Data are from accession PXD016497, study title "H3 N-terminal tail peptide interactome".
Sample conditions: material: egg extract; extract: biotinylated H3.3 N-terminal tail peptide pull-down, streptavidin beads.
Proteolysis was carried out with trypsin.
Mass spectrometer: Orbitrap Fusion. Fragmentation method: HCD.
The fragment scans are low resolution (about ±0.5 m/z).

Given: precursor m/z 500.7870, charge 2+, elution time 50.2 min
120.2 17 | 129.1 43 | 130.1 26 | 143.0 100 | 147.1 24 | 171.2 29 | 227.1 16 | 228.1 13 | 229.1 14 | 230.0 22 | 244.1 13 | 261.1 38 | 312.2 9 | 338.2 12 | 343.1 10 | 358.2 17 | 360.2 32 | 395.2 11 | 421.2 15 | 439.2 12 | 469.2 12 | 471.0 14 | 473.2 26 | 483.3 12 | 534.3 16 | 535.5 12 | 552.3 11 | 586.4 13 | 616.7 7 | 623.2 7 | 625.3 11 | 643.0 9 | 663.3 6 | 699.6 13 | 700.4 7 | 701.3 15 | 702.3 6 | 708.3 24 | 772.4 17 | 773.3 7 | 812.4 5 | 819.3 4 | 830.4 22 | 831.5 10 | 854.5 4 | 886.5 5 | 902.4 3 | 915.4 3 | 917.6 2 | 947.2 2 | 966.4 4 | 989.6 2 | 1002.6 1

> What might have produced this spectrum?
- GIEDIIVNK (prob. 99%)

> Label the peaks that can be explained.
m/z 147.1: y1
m/z 261.1: y2
m/z 360.2: y3
m/z 473.2: y4
m/z 586.4: y5
m/z 701.3: y6
m/z 830.4: y7
m/z 171.2: b2
m/z 854.5: b8
m/z 129.1: y1-H2O
m/z 244.1: y2-NH3
m/z 343.1: y3-NH3
m/z 812.4: y7-H2O
m/z 623.2: b6-H2O
m/z 143.0: a2
m/z 702.3: y6 M+1
m/z 831.5: y7 M+1

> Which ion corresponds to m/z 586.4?
The peak at m/z 586.4 is the ion y5, which here means the last 5 residues (IIVNK), charge 1+.